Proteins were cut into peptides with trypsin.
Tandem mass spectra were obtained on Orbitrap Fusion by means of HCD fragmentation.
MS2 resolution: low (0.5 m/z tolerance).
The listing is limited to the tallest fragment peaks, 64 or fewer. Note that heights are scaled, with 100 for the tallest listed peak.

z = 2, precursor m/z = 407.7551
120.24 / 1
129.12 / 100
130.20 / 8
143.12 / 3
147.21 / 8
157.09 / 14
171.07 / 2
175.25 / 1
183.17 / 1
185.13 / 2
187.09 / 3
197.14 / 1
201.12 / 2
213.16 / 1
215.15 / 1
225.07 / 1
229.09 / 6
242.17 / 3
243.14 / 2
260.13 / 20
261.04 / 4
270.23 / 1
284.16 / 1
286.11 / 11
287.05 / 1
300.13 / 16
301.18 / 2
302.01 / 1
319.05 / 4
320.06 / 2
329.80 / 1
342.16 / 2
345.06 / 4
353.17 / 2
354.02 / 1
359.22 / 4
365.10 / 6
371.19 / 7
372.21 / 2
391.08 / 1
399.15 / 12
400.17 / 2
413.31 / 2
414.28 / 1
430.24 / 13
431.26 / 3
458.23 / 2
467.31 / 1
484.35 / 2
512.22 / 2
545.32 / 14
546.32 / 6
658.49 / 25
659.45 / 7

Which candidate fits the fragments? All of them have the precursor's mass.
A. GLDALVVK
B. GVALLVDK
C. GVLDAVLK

GVLDAVLK (C). In terms of matched b and y ions, the counts are 5 for A, 4 for B and 9 for C.

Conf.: confident, 99%
Labelled peaks:
129.12	a(2)
658.49	y(6)
260.13	y(2)
545.32	y(5)
157.09	b(2)
430.24	y(4)
147.21	y(1)
659.45	y(6) 13C
546.32	y(5) 13C
359.22	y(3)
431.26	y(4) 13C
413.31	y(4)-NH3